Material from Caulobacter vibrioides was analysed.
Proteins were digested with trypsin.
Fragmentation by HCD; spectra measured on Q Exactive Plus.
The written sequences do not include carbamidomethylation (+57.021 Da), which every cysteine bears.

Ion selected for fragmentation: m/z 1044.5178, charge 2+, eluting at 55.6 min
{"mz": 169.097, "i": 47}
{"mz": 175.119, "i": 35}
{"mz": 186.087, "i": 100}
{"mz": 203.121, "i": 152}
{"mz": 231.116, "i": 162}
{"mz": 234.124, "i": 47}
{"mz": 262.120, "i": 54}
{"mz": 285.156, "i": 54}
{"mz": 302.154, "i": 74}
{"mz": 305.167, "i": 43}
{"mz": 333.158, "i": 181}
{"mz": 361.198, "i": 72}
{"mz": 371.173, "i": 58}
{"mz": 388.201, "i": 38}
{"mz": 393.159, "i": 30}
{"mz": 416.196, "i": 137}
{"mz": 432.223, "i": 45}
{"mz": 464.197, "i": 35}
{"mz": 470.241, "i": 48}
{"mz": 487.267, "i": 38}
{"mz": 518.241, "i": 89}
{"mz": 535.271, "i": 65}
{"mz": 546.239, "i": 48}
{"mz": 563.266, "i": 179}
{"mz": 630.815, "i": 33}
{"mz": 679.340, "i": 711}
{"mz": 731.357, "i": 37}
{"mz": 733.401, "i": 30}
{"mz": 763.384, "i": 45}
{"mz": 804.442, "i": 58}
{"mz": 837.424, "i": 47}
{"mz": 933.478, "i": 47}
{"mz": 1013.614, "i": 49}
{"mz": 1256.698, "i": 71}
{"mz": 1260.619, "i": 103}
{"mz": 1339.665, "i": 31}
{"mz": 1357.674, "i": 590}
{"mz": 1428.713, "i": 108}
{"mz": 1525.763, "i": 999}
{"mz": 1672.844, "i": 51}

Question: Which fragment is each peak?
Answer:
int(PA): 169.10
y1+: 175.12
int(AN): 186.09
a2+: 203.12
b2+: 231.12
int(NF-CO): 234.12
int(NF): 262.12
int(VAN): 285.16
b3+: 302.15
int(ANF): 333.16
y2+: 361.20
a4+: 388.20
b4+: 416.20
int(VANF): 432.22
a5+: 535.27
b5-NH3+: 546.24
b5+: 563.27
y11++: 630.82
y12++: 679.34
b7+: 731.36
y6+: 733.40
y14++: 763.38
y7+: 804.44
y8+: 933.48
y11+: 1260.62
y12-H2O+: 1339.67
y12+: 1357.67
y13+: 1428.71
y14+: 1525.76
y15+: 1672.84

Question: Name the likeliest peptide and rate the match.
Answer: MVANFPAPPTEEASTAIWR, confident